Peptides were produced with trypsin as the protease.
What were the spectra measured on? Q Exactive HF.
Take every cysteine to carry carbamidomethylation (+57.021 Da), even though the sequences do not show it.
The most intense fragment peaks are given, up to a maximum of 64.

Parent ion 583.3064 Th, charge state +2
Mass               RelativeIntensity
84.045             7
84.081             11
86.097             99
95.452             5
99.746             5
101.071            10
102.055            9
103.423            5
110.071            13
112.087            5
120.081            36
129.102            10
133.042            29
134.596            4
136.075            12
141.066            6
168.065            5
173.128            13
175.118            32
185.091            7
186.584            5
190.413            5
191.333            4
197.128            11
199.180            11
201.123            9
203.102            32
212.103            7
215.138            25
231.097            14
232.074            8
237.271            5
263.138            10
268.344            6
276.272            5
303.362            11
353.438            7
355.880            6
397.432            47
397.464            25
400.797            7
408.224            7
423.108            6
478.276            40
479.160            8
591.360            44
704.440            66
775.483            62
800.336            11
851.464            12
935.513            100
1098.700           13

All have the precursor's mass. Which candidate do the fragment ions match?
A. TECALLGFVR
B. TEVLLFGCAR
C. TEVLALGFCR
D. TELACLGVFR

TECALLGFVR (A).

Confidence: 99%
Fragment ions: 84.045 -> immonium E-H2O, 86.097 -> immonium L/I, 102.055 -> immonium E, 112.087 -> immonium R-NH3, 120.081 -> immonium F, 133.042 -> immonium C(cam), 175.118 -> y1, 203.102 -> a2, 231.097 -> b2, 232.074 -> internal CA, 478.276 -> y4, 591.360 -> y5, 704.440 -> y6, 775.483 -> y7, 935.513 -> y8